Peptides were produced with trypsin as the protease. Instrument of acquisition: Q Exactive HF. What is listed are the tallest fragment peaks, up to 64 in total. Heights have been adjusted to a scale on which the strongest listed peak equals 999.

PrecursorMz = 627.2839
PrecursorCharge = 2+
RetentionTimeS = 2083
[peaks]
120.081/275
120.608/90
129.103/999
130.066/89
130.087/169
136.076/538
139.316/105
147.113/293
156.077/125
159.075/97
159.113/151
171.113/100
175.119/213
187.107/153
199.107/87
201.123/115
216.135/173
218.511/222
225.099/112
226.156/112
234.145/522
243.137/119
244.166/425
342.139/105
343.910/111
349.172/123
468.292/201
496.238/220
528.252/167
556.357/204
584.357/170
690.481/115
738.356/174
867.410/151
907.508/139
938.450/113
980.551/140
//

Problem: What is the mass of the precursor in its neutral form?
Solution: 1252.553 Da, where the mass equals 2 times (m/z − 1.00728).

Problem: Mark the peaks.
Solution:
ion	m/z
y1 +K	147.11
y2 +S	234.15
y3 +D	349.17
y4 +F	496.24
y6 +IE	738.36
y7 +E	867.41
y8 +A	938.45
y1-H2O	129.10
y1-NH3	130.09
y2-H2O	216.14
imm. F	120.08

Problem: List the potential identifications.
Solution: GGNSAEIEFDSK
Certainty: almost certain, 99%
Other contenders: -

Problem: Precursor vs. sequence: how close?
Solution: From the calculated m/z, 627.2859, an error of -3.1 ppm follows.

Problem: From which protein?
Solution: GPI anchored protein, putative (AFUA_4G09600, Q4WPK6, Aspergillus fumigatus), residues 511 to 522.

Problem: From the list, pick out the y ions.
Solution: y1, y2, y3, y4, y6, y7 and y8.

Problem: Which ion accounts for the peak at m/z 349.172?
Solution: Peak m/z 349.172 -> y3: the last 3 residues (DSK), charge 1+.